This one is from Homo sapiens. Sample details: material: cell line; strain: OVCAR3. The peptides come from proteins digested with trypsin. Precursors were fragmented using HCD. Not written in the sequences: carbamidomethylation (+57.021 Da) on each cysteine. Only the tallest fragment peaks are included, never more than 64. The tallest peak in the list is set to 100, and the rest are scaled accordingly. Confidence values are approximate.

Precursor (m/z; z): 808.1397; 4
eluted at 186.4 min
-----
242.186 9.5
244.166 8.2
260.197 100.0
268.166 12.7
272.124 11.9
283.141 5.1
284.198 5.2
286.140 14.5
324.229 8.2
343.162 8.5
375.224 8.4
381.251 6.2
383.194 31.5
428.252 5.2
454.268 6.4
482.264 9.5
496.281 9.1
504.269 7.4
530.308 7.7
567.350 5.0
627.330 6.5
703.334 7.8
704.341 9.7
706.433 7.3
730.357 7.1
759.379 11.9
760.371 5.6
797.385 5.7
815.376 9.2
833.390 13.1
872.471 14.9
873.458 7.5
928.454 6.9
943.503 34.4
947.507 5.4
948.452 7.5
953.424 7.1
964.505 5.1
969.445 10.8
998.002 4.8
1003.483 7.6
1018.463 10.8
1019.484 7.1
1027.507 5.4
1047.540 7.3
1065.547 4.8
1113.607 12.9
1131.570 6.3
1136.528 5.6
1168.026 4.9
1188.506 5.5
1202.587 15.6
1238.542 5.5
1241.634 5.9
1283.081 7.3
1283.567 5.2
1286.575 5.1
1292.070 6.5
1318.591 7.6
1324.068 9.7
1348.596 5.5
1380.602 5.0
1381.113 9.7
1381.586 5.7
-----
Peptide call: LPIGDVATQYFADRDM[+15.9949]FCAGRVPEEDLK (90%)
Modifications: oxidation on M16; Monoisotopic mass: 3228.5220 Da; Mass error: +2.4 ppm; Cleavages seen: 9 of 27; Source protein: T-complex protein 1 subunit eta (CCT7, Q99832); Species: Homo sapiens; Neutral mass: 3228.530 Da; Residues whose order the peaks leave open: L1-I3, V6-Q9, Y10-C18, A19-V22, P23-E24, L27-K28
Labelled peaks:
y2-18	242.19
y2	260.20
PIG internal	268.17
GDV internal	272.12
IGD internal	286.14
b3	324.23
GDVA internal	343.16
y3	375.22
b4	381.25
PIGD internal	383.19
PIGDV internal	482.26
b5	496.28
y4	504.27
y6	730.36
y25^3	969.45
y10	1113.61
y19^2	1168.03